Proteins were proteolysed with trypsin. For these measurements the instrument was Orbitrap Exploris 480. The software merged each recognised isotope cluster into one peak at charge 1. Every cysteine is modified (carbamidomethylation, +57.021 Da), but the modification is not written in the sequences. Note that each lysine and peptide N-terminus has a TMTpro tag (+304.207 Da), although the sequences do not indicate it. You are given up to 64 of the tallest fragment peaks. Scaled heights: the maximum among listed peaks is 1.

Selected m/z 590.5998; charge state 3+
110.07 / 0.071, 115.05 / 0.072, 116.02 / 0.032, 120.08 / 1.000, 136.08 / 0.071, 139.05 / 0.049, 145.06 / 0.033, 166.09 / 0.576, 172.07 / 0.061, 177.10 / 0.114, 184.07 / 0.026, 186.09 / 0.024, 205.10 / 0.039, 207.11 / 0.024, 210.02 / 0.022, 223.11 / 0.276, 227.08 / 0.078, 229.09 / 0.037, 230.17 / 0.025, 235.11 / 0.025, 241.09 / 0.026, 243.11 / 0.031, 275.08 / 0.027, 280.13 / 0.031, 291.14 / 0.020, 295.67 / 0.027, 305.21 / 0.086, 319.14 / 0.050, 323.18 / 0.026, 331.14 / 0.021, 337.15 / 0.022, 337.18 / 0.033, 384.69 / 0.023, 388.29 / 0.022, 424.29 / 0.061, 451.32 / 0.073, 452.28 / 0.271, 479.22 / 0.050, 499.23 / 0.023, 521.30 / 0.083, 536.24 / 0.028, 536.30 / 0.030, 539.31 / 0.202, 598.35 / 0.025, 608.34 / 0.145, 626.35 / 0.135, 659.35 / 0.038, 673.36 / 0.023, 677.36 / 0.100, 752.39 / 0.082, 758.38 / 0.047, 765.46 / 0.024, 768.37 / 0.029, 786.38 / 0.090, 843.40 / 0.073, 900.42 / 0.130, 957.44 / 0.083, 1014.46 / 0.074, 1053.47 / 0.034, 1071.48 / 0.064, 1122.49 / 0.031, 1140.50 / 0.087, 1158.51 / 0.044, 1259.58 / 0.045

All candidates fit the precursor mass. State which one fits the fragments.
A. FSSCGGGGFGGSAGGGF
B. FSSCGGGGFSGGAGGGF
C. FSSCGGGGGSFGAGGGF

Option C.

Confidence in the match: firm, 99%
Assigned peaks: y1 = 166.09, y2 = 223.11, y3 = 280.13, y4 = 337.15, b1 = 452.28, b2 = 539.31, b3 = 626.35, b4 = 786.38, b5 = 843.40, b6 = 900.42, b7 = 957.44, b8 = 1014.46, b9 = 1071.48, b10 = 1158.51, y2-18 = 205.10, y4-18 = 319.14, b2-18 = 521.30, b3-18 = 608.34, b4-18 = 768.37, b9-18 = 1053.47, b10-18 = 1140.50, a1 = 424.29, a3 = 598.35, a4 = 758.38, GG internal = 115.05, GS internal = 145.06, GGG internal = 172.07, GAG internal = 186.09, SF-28 internal = 207.11, GGGG internal = 229.09, SF internal = 235.11, GAGG internal = 243.11, CGG internal = 275.08, Imm-F = 120.08, tag ion = 305.21